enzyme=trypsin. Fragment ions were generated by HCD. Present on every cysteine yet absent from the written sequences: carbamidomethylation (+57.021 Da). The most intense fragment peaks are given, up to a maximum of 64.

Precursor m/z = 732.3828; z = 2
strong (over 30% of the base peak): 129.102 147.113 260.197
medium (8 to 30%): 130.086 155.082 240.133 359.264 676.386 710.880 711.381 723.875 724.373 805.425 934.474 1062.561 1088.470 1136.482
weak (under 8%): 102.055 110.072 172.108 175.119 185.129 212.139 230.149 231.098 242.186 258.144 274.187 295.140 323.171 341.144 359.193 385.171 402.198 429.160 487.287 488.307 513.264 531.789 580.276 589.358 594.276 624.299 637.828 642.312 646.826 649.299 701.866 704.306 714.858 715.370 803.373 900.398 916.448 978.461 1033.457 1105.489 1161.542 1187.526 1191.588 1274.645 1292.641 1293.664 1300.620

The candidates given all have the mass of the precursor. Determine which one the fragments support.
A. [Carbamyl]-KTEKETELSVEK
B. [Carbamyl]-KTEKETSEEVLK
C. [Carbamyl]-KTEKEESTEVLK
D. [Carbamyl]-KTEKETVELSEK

Best fit: C

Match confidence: 0.99
Peaks accounted for: y1 147.113, y2 260.197, y3 359.264, y4 488.307, y5 589.358, y6 676.386, y7 805.425, y8 934.474, y9 1062.561, y9^2 531.789, y10 1191.588, y11 1292.641, y11^2 646.826, b1 172.108, b3 402.198, b9 1105.489, y1-H2O 129.102, y1-NH3 130.086, y2-H2O 242.186, y8-H2O 916.448, y11-H2O 1274.645, y11-H2O^2 637.828, b3-NH3 385.171, b4-NH3 513.264, b5-NH3 642.312, b9-NH3 1088.470, b10-NH3 1187.526, b10-NH3^2 594.276, b11-NH3 1300.620, precursor-NH3^2 723.875, EK-CO internal 230.149, TE internal 231.098, EK-H2O internal 240.133, EK internal 258.144, TEK internal 359.193, immonium E 102.055, precursor-NH3^2 M+1 724.373